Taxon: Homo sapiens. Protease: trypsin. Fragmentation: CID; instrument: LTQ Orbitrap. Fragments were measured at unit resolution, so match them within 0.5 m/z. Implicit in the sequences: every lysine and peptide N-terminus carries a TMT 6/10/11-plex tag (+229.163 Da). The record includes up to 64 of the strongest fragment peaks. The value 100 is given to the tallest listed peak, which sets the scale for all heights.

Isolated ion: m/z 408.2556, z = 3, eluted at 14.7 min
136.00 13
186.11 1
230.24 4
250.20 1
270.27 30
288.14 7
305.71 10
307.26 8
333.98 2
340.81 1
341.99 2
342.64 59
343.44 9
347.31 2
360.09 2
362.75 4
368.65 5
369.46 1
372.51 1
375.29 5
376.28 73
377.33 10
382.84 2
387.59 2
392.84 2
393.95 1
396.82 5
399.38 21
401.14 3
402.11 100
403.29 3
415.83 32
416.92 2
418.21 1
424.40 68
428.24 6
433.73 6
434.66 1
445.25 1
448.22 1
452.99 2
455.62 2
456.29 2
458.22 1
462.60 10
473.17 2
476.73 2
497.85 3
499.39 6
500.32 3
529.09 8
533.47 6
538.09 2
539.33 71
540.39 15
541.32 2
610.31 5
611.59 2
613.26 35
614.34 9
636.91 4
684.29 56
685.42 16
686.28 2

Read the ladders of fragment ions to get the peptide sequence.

The precursor ion (m/z 408.2556, charge 3+) has a neutral mass of 1221.745 Da.

Stepping through the y ions from the C-terminus, beginning from water plus a proton (19.018):
y1 376.28: +357.26 = K(+229.16)
y2 539.33: +163.05 = Y
y3 610.31: +70.98 = A
Delta (MH+ - last y): 612.44 = residues not identified by this step

b ions: N-terminus first, starting mass one proton (1.007):
b2 428.24: +427.23 = a gap that fits P + T, or V + V, after taking off the terminal +229.16 (order open)
b3 499.39: +71.15 = A
b4 613.26: +113.87 = N
b5 684.29: +71.03 = A
Difference between MH+ less water and the last b ion: 520.45 = a gap that fits K(+229.16) + Y (order open)

These steps get as far as [427.23]ANAYK, leaving the gaps open.

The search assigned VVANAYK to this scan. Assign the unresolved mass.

[TMT6plex]-VV weighs 427.300, for the gap of 427.23.
Whole peptide: calculated 1221.749 Da, measured 1221.745.

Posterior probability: 98%
Fragment matches:
  376.28 y1
  539.33 y2
  270.27 y2++
  610.31 y3
  305.71 y3++
  362.75 y4++
  428.24 b2
  499.39 b3
  613.26 b4
  307.26 b4++
  684.29 b5
  342.64 b5++
  424.40 b6++
  136.00 imm Y
  377.33 y1 M+1
  540.39 y2 M+1
  614.34 b4 M+1
  685.42 b5 M+1